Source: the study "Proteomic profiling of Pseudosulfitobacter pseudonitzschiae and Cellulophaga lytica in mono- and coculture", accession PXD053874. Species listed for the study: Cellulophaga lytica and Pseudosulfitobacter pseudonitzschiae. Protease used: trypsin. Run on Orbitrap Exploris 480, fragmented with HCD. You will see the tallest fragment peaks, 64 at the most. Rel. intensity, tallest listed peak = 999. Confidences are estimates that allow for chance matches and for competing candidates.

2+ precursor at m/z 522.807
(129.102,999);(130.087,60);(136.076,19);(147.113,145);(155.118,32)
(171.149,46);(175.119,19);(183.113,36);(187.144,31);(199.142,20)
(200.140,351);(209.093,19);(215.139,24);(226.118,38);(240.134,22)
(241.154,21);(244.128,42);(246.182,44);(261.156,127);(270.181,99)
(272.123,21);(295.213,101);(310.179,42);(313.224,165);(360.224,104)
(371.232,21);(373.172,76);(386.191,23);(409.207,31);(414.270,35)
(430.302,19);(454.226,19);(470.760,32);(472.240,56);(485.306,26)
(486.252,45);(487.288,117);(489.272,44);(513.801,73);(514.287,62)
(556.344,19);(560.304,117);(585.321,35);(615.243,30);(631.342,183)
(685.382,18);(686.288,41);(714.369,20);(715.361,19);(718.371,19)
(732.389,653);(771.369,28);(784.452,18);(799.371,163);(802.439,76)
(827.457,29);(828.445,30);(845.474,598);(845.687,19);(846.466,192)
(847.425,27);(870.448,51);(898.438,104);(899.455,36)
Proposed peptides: {"AKITAAEVNK": 0.99}
PTMs: none
Elemental formula: C45H81N13O15
Explained intensity: 74%
Backbone bonds with an ion: 9 of 9
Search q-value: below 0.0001
From protein: Elongation factor Ts (tsf, F0RC27)
Protein positions: 2-11
Taxon: Cellulophaga lytica
Observed mass: 1043.599 Da
Fragment annotation:
(129.102,999) y(1)-H2O;(130.087,60) y(1)-NH3;(136.076,19) n/a;(147.113,145) y(1);(155.118,32) n/a
(171.149,46) n/a;(175.119,19) n/a;(183.113,36) b(2)-NH3;(187.144,31) internal IT-CO;(199.142,20) n/a
(200.140,351) b(2);(209.093,19) n/a;(215.139,24) internal IT;(226.118,38) n/a;(240.134,22) n/a
(241.154,21) n/a;(244.128,42) y(2)-NH3;(246.182,44) n/a;(261.156,127) y(2);(270.181,99) n/a
(272.123,21) internal AAE;(295.213,101) b(3)-H2O;(310.179,42) n/a;(313.224,165) b(3);(360.224,104) y(3)
(371.232,21) n/a;(373.172,76) internal TAAE;(386.191,23) n/a;(409.207,31) n/a;(414.270,35) b(4)
(430.302,19) n/a;(454.226,19) n/a;(470.760,32) n/a;(472.240,56) y(4)-NH3;(485.306,26) b(5)
(486.252,45) n/a;(487.288,117) y(9) 2+;(489.272,44) y(4);(513.801,73) prec-H2O 2+;(514.287,62) n/a
(556.344,19) b(6);(560.304,117) y(5);(585.321,35) n/a;(615.243,30) n/a;(631.342,183) y(6)
(685.382,18) b(7);(686.288,41) n/a;(714.369,20) n/a;(715.361,19) y(7)-NH3;(718.371,19) n/a
(732.389,653) y(7);(771.369,28) n/a;(784.452,18) b(8);(799.371,163) n/a;(802.439,76) n/a
(827.457,29) y(8)-H2O;(828.445,30) y(8)-NH3;(845.474,598) y(8);(845.687,19) n/a;(846.466,192) n/a
(847.425,27) n/a;(870.448,51) n/a;(898.438,104) n/a;(899.455,36) n/a